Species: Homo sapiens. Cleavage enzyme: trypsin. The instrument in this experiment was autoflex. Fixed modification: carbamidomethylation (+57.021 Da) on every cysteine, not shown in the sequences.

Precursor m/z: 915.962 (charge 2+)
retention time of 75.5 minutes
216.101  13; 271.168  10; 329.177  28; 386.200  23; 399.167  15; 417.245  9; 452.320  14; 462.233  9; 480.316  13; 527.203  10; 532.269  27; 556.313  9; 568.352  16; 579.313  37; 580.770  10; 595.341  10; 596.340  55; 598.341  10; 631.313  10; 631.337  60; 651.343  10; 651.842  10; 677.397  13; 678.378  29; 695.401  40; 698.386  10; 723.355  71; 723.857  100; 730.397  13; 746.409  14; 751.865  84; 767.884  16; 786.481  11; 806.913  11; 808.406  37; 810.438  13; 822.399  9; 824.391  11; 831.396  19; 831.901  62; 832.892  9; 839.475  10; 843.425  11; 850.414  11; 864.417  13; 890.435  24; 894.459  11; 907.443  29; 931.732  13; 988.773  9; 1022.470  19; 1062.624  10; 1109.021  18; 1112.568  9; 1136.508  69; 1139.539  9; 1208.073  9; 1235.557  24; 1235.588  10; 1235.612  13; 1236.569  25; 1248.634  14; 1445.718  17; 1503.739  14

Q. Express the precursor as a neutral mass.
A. Neutral mass = 2 × (m/z − 1.00728) = 1829.909 Da.

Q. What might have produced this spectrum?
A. TNLGPIVDMCVVDLER [confident]

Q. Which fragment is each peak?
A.
417.245,y3
532.269,y4
631.337,y5
730.397,y6
890.435,y7
1136.508,y9
1235.588,y10
1445.718,y12
723.355,y12 2+
751.865,y13 2+
808.406,y14 2+
216.101,b2
329.177,b3
386.200,b4
596.340,b6
695.401,b7
810.438,b8
579.313,b6-NH3
677.397,b7-H2O
678.378,b7-NH3
907.443,precursor-NH3 2+
723.857,y12 2+ M+1

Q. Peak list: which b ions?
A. b2, b3, b4, b6, b7 and b8.

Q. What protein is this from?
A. DNA damage-binding protein 1 (DDB1, Q16531), residues 354 to 369.

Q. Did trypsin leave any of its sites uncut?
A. No, none.

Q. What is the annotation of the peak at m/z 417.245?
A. m/z 417.245 = y3; the last 3 residues (LER), charge 1+.